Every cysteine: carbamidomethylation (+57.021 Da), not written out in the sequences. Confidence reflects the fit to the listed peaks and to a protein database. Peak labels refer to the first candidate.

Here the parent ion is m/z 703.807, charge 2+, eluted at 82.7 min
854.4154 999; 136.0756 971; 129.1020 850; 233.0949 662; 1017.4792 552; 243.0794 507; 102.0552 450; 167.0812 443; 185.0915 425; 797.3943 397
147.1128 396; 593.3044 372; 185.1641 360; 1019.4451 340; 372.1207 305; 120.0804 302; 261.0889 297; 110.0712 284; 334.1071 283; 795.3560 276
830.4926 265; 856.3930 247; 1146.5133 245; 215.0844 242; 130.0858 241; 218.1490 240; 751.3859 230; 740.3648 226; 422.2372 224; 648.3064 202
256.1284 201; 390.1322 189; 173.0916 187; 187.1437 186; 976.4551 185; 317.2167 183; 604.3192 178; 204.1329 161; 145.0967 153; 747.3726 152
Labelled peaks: 147.1128 is y1, 422.2372 is y3, 593.3044 is y5, 740.3648 is y6, 797.3943 is y7, 854.4154 is y8, 1017.4792 is y9, 1146.5133 is y10, 261.0889 is b2, 390.1322 is b3, 129.1020 is y1-H2O, 130.0858 is y1-NH3, 243.0794 is b2-H2O, 372.1207 is b3-H2O, 102.0552 is a1, 233.0949 is a2, 120.0804 is immonium F, 136.0756 is immonium Y
Interpretation: EMEYGGFGNFQK [99%]
Elemental formula: C63H87N15O20S
Bonds covered: 8 of 11
Taxon: Bacillus atrophaeus
Measured neutral mass: 1405.599 Da
Stretches of unproven order: E1-M2, G8-N9, F10-Q11

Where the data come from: In terms of species, the sample is from Bacillus atrophaeus ATCC 9372. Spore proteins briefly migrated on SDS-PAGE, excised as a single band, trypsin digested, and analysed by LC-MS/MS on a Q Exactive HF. Experimental condition: strain: ATCC 9372; material: spores; extract: SDS-PAGE single band, trypsin digest. Digestion: trypsin. The experiment used Q Exactive HF as its mass spectrometer.